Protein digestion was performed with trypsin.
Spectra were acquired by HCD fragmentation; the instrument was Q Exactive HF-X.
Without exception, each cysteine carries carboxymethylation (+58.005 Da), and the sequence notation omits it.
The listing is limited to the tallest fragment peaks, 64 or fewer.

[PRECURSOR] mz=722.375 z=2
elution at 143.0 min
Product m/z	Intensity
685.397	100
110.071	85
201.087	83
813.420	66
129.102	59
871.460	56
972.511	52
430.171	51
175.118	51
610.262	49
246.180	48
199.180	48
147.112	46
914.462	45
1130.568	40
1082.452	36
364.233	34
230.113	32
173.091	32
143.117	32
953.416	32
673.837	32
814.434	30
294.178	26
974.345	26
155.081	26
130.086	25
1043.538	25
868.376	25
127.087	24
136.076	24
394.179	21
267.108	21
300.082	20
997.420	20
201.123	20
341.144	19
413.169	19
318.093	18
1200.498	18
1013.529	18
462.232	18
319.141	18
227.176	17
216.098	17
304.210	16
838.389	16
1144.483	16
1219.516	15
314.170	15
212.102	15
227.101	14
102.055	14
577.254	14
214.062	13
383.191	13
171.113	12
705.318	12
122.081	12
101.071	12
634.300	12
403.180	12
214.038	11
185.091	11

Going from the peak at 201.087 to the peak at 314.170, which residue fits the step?
The peaks are 113.083 apart, matching leucine or isoleucine (L/I) with residue mass 113.084.

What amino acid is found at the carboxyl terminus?
Residue: arginine (R).

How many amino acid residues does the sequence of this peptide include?
Number of residues: 14.

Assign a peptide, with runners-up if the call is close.
1. AELSATGEPVSQVR (very strong)

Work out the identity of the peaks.
101.071 (Q immonium), 102.055 (E immonium), 173.091 (a2+), 175.118 (y1+), 201.087 (b2+), 212.102 (int. ATG-H2O), 230.113 (int. ATG), 314.170 (b3+), 383.191 (b4-H2O+), 685.397 (y6+), 814.434 (y7+), 838.389 (b9-H2O+), 871.460 (y8+), 972.511 (y9+), 1043.538 (y10+), 1130.568 (y11+)

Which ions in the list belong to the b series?
b2 and b3.

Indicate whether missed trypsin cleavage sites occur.
There are none.